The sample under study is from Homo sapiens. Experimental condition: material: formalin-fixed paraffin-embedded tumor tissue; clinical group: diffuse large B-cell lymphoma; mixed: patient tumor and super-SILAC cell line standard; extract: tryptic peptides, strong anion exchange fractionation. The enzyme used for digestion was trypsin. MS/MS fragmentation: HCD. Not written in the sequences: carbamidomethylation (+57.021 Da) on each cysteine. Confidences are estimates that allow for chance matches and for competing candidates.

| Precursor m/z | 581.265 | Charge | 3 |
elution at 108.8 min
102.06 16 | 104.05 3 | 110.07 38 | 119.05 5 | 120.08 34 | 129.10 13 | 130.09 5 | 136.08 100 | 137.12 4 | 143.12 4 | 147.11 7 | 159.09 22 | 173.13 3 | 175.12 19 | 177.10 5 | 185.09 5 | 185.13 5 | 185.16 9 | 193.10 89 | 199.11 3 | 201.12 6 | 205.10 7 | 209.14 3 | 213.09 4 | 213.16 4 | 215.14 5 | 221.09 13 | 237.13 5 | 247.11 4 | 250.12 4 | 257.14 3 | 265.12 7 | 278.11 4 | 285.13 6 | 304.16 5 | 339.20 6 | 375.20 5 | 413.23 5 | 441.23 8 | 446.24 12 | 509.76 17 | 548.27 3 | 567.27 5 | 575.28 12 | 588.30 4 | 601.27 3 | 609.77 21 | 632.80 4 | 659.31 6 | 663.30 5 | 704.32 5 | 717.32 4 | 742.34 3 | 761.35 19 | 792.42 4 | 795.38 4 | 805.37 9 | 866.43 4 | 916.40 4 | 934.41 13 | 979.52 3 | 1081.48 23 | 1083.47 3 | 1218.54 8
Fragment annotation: y1 (175.12) | y2 (304.16) | y3 (375.20) | y4 (446.24) | y5 (575.28) | y6 (704.32) | y7 (805.37) | y8 (934.41) | y9 (1081.48) | y10 (1218.54) | y10 2+ (609.77) | y11 2+ (659.31) | y13 2+ (761.35) | b2 (221.09) | b3 (278.11) | y8-H2O (916.40) | a2 (193.10) | a3 (250.12) | internal GF-CO (177.10) | internal GF (205.10) | internal VH-CO (209.14) | internal VH (237.13) | internal HF-CO (257.14) | internal HF (285.13) | internal GFVH (441.23) | immonium E (102.06) | immonium H (110.07) | immonium F (120.08) | immonium Y (136.08)
Peptide call: GYGFVHFETQ[+0.9840]EAAER
Estimated probability: 99%
Elemental formula: C78H108N20O26
Theoretical neutral mass: 1740.7744 Da
Explained intensity: 72%
Bonds covered: 13 of 14
Source protein: Polyadenylate-binding protein 1 (PABPC1, P11940)
Location: 139-153
Species: Homo sapiens
Precursor neutral mass: 1740.773 Da